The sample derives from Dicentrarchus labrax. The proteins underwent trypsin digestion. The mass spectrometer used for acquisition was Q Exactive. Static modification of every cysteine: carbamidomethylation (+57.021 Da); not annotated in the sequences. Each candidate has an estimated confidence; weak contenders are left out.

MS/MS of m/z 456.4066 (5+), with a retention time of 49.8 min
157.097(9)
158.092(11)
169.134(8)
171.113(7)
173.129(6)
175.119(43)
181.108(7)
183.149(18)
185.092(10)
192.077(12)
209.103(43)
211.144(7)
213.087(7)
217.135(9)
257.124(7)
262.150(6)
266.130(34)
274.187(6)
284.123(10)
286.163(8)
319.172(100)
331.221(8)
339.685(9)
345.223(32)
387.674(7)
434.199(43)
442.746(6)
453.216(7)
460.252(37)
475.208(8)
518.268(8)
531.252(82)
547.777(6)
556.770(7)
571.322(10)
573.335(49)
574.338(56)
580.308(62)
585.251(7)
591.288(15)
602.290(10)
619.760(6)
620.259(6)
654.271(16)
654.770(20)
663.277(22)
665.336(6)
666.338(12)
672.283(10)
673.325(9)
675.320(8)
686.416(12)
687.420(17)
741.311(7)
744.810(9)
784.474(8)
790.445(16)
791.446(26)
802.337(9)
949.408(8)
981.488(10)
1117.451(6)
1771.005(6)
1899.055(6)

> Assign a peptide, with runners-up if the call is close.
{"AHHDFGHFYGSSYVAAPDGSR": "99%"}

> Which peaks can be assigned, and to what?
158.092 -> y1-NH3 | 171.113 -> internal VA | 175.119 -> y1 | 181.108 -> a2 | 185.092 -> internal PD-CO | 209.103 -> b2 | 213.087 -> internal PD | 257.124 -> y5-H2O 2+ | 262.150 -> y2 | 266.130 -> y5 2+ | 284.123 -> internal APD | 319.172 -> y3 | 434.199 -> y4 | 475.208 -> b8 2+ | 531.252 -> y5 | 585.251 -> b10 2+ | 602.290 -> y6 | 619.760 -> b11-H2O 2+ | 620.259 -> b11-H2O 2+ 13C | 663.277 -> b12-H2O 2+ | 672.283 -> b12 2+ | 673.325 -> y7 | 744.810 -> b13-H2O 2+ | 802.337 -> b7 | 949.408 -> b8

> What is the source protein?
Beta-ureidopropionase (upb1, A0A8C4EA78), residues 305 to 325.